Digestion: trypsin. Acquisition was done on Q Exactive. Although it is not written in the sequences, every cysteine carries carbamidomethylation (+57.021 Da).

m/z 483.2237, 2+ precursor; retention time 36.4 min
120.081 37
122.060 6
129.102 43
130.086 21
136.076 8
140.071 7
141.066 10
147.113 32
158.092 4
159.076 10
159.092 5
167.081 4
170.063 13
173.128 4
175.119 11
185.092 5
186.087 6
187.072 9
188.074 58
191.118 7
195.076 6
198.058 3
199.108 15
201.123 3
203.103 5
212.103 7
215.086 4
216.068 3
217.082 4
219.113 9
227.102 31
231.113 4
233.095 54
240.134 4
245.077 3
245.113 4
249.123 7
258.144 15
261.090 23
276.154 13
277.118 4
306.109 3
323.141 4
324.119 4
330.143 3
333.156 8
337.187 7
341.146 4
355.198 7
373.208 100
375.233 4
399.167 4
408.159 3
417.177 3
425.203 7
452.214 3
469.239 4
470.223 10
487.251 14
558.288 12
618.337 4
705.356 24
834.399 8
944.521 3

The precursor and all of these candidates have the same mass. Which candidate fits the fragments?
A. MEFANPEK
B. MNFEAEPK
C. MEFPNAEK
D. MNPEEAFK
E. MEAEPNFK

A = MEFANPEK.

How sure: 99%
Peak annotations: 147.113 [y1] | 276.154 [y2] | 373.208 [y3] | 487.251 [y4] | 558.288 [y5] | 705.356 [y6] | 834.399 [y7] | 261.090 [b2] | 408.159 [b3] | 129.102 [y1-H2O] | 130.086 [y1-NH3] | 258.144 [y2-H2O] | 355.198 [y3-H2O] | 469.239 [y4-H2O] | 470.223 [y4-NH3] | 233.095 [a2] | 158.092 [int(AN-CO)] | 186.087 [int(AN)] | 191.118 [int(FA-CO)] | 199.108 [int(PE-CO)] | 212.103 [int(NP)] | 219.113 [int(FA)] | 227.102 [int(PE)] | 249.123 [int(EF-CO)] | 277.118 [int(EF)] | 333.156 [int(FAN)] | 341.146 [int(NPE)] | 120.081 [imm. F]